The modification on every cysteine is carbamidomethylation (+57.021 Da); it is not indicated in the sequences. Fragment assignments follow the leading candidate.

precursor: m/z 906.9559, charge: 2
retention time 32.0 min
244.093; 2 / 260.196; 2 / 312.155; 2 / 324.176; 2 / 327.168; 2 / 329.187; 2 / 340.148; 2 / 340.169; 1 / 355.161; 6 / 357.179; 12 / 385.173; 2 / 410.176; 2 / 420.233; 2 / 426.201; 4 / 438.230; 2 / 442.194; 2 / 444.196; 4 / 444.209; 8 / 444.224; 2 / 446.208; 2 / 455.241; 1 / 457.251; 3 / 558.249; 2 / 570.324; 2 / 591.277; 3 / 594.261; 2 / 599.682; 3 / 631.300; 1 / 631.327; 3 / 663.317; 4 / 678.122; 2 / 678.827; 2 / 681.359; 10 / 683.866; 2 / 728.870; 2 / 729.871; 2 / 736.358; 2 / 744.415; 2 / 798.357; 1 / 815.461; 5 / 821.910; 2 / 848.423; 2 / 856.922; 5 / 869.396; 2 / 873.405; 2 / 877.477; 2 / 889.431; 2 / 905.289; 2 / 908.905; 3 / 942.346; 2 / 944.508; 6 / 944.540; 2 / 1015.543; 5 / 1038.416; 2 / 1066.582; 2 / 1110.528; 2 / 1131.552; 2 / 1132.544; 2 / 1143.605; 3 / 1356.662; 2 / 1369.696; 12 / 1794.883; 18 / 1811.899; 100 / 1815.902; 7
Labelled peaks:
m/z 1369.70: y12
m/z 357.18: b3
m/z 444.21: b4
m/z 355.16: int PQ[Deamidated]Q
m/z 944.51: y8
m/z 815.46: y7
m/z 1015.54: y9
m/z 426.20: b4-H2O
m/z 1143.61: y10
m/z 329.19: a3
m/z 442.19: int SPQ[Deamidated]Q
m/z 869.40: b8
m/z 244.09: b2
m/z 744.42: y6
m/z 260.20: y2
m/z 340.15: b3-NH3
m/z 728.87: y13++
m/z 798.36: b7
Peptide matches: {"QDISPQ[Deamidated]QAEALNEQLK": "90%", "QDISPQQ[Deamidated]AEALNEQLK": "5%"}
Same sequence; the site is what is uncertain.
Mods: deamidation on Q6
Molecular formula: C76H125N21O30
Monoisotopic mass: 1811.8901 Da
Mass error: +3.9 ppm
Cleavages seen: 9 of 15
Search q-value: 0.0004
Protein: Small ribosomal subunit protein bS6 (rpsF, B8GVN6)
Protein positions: 12-27
Species: Caulobacter vibrioides
Measured neutral mass: 1811.897 Da
Stretches of unproven order: Q1-D2, P5-Q6, L11-Q14, L15-K16

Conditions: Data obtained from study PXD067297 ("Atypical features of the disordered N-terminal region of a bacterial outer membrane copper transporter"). The sample is from Caulobacter vibrioides NA1000. The peptides result from digestion with trypsin. The instrument used was timsTOF Pro.